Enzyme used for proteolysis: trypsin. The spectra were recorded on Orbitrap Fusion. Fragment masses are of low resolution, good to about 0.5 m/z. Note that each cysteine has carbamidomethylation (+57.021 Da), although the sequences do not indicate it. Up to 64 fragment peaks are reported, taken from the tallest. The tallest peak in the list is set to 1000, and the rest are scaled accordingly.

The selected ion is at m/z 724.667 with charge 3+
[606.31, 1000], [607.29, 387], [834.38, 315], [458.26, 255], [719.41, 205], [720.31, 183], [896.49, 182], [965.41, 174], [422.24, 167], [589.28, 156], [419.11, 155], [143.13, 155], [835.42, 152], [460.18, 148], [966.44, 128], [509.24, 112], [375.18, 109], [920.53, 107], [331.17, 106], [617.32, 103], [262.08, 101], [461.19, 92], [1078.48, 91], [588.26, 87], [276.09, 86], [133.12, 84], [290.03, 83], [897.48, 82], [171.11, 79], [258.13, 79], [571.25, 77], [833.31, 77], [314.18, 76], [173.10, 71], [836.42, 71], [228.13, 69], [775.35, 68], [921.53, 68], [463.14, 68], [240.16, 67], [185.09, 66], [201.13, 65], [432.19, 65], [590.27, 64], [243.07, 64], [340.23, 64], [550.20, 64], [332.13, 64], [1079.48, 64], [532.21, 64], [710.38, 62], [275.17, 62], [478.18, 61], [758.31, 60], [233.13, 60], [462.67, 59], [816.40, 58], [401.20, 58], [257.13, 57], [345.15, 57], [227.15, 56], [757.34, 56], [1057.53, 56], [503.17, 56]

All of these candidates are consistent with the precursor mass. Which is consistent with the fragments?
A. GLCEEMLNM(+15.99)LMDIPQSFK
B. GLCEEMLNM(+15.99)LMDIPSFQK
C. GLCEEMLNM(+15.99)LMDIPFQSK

Result: B, GLCEEMLNM(+15.99)LMDIPSFQK.

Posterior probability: 0.95
Ions assigned:
* 143.13 = a2+
* 171.11 = b2+
* 257.13 = y2-H2O+
* 258.13 = y2-NH3+
* 275.17 = y2+
* 331.17 = b3+
* 422.24 = y3+
* 432.19 = a4+
* 460.18 = b4+
* 509.24 = y4+
* 571.25 = b5-H2O+
* 588.26 = y5-H2O+
* 589.28 = b5+ or y5-NH3+
* 606.31 = y5+
* 607.29 = y5+ isotope
* 719.41 = y6+
* 816.40 = y7-H2O+
* 833.31 = b7+
* 834.38 = y7+
* 835.42 = y7+ isotope
* 965.41 = y8+
* 966.44 = y8+ isotope
* 1078.48 = y9+
* 1079.48 = y9+ isotope